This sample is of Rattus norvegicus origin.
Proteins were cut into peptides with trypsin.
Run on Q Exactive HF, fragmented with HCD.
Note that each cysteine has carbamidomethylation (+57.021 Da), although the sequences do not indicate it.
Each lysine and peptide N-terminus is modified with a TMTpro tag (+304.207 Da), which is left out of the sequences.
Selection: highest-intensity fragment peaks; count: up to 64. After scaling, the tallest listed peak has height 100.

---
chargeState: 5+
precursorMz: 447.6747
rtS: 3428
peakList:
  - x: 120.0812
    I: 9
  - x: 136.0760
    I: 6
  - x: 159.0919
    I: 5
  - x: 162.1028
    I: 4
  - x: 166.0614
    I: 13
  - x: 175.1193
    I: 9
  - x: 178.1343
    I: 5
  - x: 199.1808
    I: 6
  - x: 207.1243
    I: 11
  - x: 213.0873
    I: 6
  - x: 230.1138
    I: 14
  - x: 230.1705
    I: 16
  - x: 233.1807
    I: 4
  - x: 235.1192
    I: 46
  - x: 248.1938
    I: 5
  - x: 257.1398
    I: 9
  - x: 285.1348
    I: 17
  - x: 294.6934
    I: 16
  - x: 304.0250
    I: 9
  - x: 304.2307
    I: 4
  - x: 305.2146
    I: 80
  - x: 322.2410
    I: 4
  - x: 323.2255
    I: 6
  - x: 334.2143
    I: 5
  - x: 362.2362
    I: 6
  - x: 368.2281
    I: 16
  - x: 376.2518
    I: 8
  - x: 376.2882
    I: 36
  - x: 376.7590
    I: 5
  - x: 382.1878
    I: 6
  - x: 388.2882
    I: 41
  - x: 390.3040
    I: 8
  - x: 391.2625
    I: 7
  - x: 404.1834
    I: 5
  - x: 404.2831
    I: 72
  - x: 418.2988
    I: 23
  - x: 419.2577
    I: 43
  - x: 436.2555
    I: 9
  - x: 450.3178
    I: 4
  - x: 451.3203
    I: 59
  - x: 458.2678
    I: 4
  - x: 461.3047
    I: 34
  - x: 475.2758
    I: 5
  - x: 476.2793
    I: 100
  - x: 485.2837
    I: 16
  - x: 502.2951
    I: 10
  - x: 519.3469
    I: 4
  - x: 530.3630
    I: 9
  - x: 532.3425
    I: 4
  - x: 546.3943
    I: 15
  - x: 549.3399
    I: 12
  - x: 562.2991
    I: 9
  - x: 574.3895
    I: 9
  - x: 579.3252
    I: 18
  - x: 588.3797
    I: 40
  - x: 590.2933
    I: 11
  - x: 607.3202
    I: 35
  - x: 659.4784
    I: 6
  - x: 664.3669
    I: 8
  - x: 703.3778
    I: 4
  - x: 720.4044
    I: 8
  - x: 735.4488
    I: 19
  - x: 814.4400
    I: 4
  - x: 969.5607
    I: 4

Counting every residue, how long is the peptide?
Residue count: 11.

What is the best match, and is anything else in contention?
NGMILKPHFHK [0.99]

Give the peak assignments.
immonium F	120.08
y2 2+	294.69
tag ion	305.21
y3 2+	368.23
internal PHF	382.19
a1	391.26
b1	419.26
y1	451.32
b2-H2O	458.27
b2	476.28
y5 2+	485.28
a3	579.33
y2	588.38
b3-NH3	590.29
b3	607.32
internal ILK	659.48
b4-NH3	703.38
b4	720.40
y3	735.45
y5	969.56

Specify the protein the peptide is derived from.
Large ribosomal subunit protein eL13 (Rpl13, P41123), residues 6 to 16; number of other genes with the same peptide: 4.

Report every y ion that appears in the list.
y1, y2, y3 and y5.

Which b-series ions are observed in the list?
b1, b2, b3 and b4.

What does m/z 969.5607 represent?
For m/z 969.5607, the assignment is y5: the last 5 residues (PHFHK), charge 1+.